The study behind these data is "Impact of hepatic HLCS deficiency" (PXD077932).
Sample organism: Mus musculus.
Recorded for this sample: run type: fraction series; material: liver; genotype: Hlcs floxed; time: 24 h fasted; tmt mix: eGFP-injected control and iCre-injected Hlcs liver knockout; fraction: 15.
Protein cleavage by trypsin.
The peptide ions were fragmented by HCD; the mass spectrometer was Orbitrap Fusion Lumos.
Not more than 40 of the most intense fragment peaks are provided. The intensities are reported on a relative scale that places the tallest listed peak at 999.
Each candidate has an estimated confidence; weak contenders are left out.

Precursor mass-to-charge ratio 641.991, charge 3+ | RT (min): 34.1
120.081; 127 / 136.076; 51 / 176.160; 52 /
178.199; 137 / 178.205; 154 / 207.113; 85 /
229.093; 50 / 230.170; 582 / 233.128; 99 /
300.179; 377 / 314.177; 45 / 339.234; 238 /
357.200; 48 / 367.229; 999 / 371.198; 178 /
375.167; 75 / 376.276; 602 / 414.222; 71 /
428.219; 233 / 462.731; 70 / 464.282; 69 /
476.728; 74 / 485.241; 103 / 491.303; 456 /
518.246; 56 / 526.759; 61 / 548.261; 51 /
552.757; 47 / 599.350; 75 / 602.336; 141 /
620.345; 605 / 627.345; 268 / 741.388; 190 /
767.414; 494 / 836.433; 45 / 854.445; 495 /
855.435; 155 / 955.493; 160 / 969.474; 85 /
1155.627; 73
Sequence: [+229.1629]-HPYNNNTSFEDK[+229.1629]
Estimated confidence: 99%
Molecular formula: C79[13C]8H128N20[15N]2O27; Monoisotopic mass: 1922.9528 Da; Matched intensity: 83%; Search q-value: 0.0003; Order taken from the database: none
Annotated peaks: 376.276 (y1); 491.303 (y2); 620.345 (y3); 767.414 (y4); 854.445 (y5); 955.493 (y6); 367.229 (b1); 464.282 (b2); 627.345 (b3); 314.177 (b3++); 741.388 (b4); 371.198 (b4++); 855.435 (b5); 428.219 (b5++); 969.474 (b6); 485.241 (b6++); 602.336 (y3-H2O); 836.433 (y5-H2O); 476.728 (b6-NH3++); 526.759 (b7-H2O++); 339.234 (a1); 599.350 (a3); 229.093 (internal-NN); 375.167 (internal-PYN); 120.081 (imm. F); 136.076 (imm. Y); 230.170 (intact tag)